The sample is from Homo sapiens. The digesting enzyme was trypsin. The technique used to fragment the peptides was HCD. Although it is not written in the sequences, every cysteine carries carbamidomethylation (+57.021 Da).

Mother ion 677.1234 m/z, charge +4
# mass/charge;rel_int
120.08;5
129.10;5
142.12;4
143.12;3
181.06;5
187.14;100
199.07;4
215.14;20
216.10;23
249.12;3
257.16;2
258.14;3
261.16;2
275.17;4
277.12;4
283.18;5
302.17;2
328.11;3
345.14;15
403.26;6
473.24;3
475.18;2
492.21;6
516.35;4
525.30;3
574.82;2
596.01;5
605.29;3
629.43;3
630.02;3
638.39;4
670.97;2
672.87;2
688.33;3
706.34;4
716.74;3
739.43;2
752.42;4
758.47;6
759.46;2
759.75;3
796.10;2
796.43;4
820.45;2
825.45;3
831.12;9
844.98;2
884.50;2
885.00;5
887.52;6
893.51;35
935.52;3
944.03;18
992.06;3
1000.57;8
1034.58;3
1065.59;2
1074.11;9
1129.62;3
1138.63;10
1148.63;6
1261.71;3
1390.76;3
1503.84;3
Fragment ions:
y_2 +QK: 275.17
y_3 +K: 403.26
y_4 +L: 516.35
y_5 +L: 629.43
y_6 +E: 758.47
y_7 +E: 887.52
y_8 +F: 1034.58
y_9 +N: 1148.63
y_9++: 574.82
y_10 +I: 1261.71
y_11 +E: 1390.76
y_12 +L: 1503.84
y_12++: 752.42
y_14++ +GK: 844.98
y_15++ +P: 893.51
y_15+++: 596.01
y_16++ +T: 944.03
y_17++ +L: 1000.57
y_18++ +F: 1074.11
y_19++ +E: 1138.63
y_21+++ +SQ: 831.12
b_2 +TI: 215.14
b_3 +S: 302.17
b_6 +QEF: 706.34
y_1-H2O: 129.10
y_2-H2O: 257.16
y_2-NH3: 258.14
y_15-H2O++: 884.50
y_15-NH3++: 885.00
y_16-NH3++: 935.52
y_17-NH3++: 992.06
y_18-NH3++: 1065.59
y_19-H2O++: 1129.62
b_6-H2O: 688.33
a_2: 187.14
parent-NH3++++: 672.87
int(SQ): 216.10
int(EF-CO): 249.12
int(FL): 261.16
int(EF): 277.12
int(PGK): 283.18
int(SQE): 345.14
int(SQEF): 492.21
int(PGKLE): 525.30
int(PGKLEI): 638.39
imm. F: 120.08
First choice: TISQEFLTPGKLEINFEELLKQK [99%]
Molecular formula: C124H201N29O38; Intensity explained: 88%; Bond coverage: 19 of 22; Order not fixed by the main ion series: T1-I2, G10-K11, Q22-K23